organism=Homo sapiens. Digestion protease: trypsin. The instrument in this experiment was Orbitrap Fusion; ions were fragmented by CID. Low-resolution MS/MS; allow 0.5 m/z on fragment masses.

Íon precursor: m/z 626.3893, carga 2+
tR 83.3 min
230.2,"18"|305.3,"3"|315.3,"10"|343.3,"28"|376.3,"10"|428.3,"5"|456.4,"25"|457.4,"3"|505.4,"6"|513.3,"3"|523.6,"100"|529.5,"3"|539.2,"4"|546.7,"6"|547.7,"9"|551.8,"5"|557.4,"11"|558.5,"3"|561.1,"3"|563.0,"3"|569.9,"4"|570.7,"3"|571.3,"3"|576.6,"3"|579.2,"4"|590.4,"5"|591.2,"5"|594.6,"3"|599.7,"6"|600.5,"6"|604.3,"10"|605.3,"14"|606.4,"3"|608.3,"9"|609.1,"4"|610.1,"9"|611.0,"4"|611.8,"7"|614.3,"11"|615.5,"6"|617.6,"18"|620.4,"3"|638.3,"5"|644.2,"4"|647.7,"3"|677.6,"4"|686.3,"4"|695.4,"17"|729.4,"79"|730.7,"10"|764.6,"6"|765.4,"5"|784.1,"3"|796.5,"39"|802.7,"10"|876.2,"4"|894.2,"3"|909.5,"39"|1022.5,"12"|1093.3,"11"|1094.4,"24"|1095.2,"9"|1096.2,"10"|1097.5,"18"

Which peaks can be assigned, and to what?
mz,ion
729.4,b5
796.5,y5
909.5,y6
343.3,b1
456.4,b2
617.6,precursor-H2O++
695.4,y4
557.4,b3
614.3,b4
376.3,y1
315.3,a1
505.4,y2-H2O
428.3,a2
638.3,y3
457.4,b2 iso1
529.5,a3
558.5,b3 iso1
620.4,y3-H2O

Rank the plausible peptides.
[TMT6plex]-LITGDFK[TMT6plex]
Confidence in the match: 99%
Not ruled out: -

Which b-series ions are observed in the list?
b1, b2, b3, b4 and b5.

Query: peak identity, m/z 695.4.
The ion y4 accounts for m/z 695.4: the last 4 residues (GDFK), charge 1+.